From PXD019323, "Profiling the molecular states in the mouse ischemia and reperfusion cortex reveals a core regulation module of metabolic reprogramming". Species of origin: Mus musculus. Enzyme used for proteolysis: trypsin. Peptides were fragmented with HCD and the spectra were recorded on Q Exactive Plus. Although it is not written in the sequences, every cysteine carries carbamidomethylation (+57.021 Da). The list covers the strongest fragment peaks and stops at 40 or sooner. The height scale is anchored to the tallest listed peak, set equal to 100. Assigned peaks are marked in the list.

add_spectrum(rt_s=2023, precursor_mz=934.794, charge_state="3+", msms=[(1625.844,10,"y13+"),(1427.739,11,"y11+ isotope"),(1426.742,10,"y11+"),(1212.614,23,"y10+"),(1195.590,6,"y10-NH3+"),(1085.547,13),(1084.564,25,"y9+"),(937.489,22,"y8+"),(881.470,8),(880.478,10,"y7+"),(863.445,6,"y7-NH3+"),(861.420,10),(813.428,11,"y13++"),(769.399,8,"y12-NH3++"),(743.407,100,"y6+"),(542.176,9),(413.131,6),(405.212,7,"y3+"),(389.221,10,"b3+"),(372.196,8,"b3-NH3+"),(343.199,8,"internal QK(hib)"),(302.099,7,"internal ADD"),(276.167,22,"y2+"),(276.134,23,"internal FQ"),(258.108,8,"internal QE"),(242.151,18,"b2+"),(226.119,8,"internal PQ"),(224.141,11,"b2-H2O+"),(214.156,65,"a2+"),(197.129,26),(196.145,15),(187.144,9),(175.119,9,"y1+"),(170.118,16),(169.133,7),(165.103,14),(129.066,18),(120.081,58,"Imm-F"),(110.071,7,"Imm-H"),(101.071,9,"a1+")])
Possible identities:
* QIFQEADDMVAQK(hib)QFGHPQIETR (90%)
PTMs: hydroxyisobutyrylation on K13 | Monoisotopic mass: 2801.3443 Da | Explained intensity: 78% | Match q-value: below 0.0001 | From protein: Spectrin beta chain, erythrocytic (Sptb, P15508) | Residues: 687-709 | Taxon: Mus musculus | Order not shown by the fragments: Q1-I2, Q4-V10, A11-Q12, P18-I20